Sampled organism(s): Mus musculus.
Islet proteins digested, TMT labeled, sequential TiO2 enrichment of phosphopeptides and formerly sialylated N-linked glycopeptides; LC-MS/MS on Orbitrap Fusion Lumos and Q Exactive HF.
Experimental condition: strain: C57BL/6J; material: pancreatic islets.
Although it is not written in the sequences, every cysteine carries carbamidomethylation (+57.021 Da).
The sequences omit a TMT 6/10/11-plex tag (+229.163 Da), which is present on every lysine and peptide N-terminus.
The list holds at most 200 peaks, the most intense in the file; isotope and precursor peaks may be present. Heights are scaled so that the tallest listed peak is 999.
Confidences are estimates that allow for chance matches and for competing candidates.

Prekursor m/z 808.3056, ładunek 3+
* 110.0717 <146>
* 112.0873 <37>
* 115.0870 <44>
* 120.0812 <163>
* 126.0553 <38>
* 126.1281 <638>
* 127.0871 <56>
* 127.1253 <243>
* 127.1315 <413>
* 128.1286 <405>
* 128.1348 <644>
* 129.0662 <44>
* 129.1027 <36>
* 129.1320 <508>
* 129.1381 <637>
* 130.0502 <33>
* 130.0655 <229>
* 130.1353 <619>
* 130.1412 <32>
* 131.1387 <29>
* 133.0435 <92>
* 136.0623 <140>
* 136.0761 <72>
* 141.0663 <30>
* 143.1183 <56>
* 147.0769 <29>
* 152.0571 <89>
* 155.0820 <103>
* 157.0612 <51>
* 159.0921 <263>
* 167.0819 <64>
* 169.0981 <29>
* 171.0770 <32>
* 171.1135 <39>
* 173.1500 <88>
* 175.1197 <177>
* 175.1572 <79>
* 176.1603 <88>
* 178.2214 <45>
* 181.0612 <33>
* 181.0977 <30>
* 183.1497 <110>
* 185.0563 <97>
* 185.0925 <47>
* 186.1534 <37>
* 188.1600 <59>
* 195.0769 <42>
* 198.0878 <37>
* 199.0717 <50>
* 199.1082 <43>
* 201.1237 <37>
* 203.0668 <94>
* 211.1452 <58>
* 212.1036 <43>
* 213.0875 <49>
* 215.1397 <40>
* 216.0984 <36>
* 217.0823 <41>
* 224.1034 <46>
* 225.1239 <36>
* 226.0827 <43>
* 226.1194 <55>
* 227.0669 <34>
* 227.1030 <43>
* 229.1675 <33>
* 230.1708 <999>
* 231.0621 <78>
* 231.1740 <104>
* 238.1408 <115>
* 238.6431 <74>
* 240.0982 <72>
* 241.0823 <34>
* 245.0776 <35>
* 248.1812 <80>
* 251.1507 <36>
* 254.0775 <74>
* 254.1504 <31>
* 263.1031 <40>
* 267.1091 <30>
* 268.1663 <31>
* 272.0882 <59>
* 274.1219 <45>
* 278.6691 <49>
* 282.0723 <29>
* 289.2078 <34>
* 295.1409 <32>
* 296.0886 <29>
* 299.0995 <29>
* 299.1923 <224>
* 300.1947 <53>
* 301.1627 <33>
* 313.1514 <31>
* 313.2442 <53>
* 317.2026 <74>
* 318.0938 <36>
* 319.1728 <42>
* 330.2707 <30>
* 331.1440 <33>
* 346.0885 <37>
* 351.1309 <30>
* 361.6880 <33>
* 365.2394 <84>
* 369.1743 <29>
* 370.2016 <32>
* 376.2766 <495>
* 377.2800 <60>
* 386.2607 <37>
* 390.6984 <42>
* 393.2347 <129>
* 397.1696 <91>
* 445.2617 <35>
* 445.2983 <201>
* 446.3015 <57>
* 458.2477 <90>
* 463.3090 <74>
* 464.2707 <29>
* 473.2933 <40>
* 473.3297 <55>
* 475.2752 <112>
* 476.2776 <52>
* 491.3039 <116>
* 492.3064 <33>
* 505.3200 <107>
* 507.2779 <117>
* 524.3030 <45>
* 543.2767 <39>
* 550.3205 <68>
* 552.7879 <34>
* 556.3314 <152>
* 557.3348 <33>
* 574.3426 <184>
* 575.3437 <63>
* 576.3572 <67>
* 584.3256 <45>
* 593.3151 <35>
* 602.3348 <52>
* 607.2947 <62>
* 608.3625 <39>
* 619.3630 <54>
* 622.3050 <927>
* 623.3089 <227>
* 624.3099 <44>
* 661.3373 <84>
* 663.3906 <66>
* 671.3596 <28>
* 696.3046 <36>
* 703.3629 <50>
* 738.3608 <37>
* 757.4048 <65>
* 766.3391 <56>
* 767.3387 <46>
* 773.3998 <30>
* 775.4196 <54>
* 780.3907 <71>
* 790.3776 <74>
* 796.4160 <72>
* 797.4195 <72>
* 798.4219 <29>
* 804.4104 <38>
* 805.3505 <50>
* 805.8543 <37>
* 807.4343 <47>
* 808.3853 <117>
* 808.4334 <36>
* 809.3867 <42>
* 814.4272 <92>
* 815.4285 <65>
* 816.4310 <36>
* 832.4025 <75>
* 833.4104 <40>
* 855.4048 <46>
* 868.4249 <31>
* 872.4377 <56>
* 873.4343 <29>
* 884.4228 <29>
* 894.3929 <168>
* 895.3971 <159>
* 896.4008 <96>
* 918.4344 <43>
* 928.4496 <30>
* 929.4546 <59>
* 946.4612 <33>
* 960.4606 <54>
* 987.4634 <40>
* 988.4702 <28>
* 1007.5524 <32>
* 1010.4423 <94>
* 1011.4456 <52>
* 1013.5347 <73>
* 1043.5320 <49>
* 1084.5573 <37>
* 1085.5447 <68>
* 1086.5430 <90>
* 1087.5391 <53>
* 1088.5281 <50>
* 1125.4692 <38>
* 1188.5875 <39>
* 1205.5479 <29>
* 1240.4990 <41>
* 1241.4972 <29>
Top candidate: YNDWSDDDDDS[Phospho]NES[Phospho]K, more likely than not; else YNDWS[Phospho]DDDDDSNES[Phospho]K, less likely; else YNDWS[Phospho]DDDDDS[Phospho]NESK, less likely
Neutral mass: 2421.895 Da
Peaks accounted for for the leading candidate:
- 126.13: tag reporter
- 127.13: tag reporter
- 127.13: tag reporter
- 128.13: tag reporter
- 128.13: tag reporter
- 129.13: tag reporter
- 129.14: tag reporter
- 130.14: tag reporter
- 130.14: tag reporter
- 131.14: tag reporter
- 136.08: immonium Y
- 159.09: immonium W
- 230.17: tag ion
- 231.17: tag ion+i
- 318.09: SDD internal
- 346.09: DDD internal
- 365.24: a1
- 376.28: y1
- 377.28: y1+i
- 393.23: b1
- 445.30: y2-H3PO4
- 446.30: y2-H3PO4+i
- 507.28: b2
- 543.28: y2
- 574.34: y3-H3PO4
- 575.34: y3-H3PO4+i
- 622.31: b3
- 623.31: b3+i
- 624.31: b3+2i
- 790.38: b4-H2O
- 1010.44: b6
- 1011.45: b6+i
- 1125.47: b7
- 1240.50: b8
- 1241.50: b8+i